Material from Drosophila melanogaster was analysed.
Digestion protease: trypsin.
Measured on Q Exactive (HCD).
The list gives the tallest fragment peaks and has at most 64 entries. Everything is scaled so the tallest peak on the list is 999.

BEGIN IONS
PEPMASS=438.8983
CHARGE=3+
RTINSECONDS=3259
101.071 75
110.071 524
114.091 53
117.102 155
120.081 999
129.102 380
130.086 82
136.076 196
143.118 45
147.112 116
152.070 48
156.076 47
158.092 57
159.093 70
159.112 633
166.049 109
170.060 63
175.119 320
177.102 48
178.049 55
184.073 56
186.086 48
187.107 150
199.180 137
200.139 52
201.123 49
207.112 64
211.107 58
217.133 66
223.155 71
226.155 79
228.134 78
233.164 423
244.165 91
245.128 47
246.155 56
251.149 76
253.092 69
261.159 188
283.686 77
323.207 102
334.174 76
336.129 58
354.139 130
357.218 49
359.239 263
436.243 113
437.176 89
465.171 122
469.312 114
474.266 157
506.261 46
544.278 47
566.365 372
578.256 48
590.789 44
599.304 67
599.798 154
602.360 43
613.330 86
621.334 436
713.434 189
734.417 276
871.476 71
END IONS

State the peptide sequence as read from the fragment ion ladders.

The precursor ion at m/z 438.8983 carries charge 3+, so its neutral mass is 1313.673 Da.

The y-ion series, read from the C-terminus, with a start of 19.018 (water plus a proton):
y1 175.119: +156.101 = R
y2 246.155: +71.036 = A
y3 359.239: +113.084 = L/I
y4 474.266: +115.027 = D
y5 621.334: +147.068 = F
y6 734.417: +113.083 = L/I
y7 871.476: +137.059 = H
What remains between the final y ion and the whole peptide (MH+)? 443.20 = a gap (residues unknown)

Result: [gap 443.20]HLFDLAR, incomplete where a mass is shown. L = Leu or Ile.

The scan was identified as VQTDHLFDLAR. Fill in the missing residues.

443.20 = VQTD (calculated 443.202)
Calculated mass 1313.673 Da; observed 1313.673 Da.

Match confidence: 0.99
What each peak is: y1 +R 175.12, y2 +A 246.16, y3 +L 359.24, y4 +D 474.27, y5 +F 621.33, y6 +L 734.42, y7 +H 871.48, y7^2 436.24, y9^2 +TD 544.28, b2 +VQ 228.13, y1-NH3 158.09, y10-H2O^2 599.30, y10-NH3^2 599.80, b2-NH3 211.11, a2 200.14, internal HL-CO 223.16, internal LF-CO 233.16, internal HL 251.15, internal DH 253.09, internal LF 261.16, internal TDH-H2O 336.13, internal TDH 354.14, imm. Q 101.07, imm. H 110.07, imm. F 120.08